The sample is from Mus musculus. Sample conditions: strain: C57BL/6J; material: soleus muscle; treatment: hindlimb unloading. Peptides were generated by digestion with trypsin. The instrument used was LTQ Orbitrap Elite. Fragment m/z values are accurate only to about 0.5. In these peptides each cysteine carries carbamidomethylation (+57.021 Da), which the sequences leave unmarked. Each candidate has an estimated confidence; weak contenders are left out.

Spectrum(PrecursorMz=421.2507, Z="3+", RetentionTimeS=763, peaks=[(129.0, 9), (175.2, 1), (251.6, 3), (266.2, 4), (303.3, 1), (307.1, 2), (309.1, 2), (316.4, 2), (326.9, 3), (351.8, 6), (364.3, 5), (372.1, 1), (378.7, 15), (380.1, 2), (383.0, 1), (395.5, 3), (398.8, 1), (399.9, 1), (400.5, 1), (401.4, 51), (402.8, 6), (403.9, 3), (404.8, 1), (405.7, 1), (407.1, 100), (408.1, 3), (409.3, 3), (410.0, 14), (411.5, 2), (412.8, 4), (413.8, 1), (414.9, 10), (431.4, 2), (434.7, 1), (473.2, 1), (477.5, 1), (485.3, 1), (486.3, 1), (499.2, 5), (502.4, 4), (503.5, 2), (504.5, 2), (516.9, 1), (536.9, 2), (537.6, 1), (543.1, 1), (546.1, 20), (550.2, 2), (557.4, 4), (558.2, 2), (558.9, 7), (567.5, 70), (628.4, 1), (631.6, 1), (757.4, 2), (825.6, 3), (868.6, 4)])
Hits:
#1 KHK(+43.01)PPKVQEK	55%
#2 K(+43.01)HKPPKVQEK	20%
#3 KHKPPK(+43.01)VQEK	5%
#4 (+43.01)-KHKPPKVQEK	5%
Localization is not certain.
Peak assignments under the best match:
* 567.5 = y9(2+)
* 378.7 = y9(3+)
* 129.0 = y1-H2O
* 266.2 = b2
* 409.3 = a3
* 825.6 = y7
* 380.1 = b6(2+)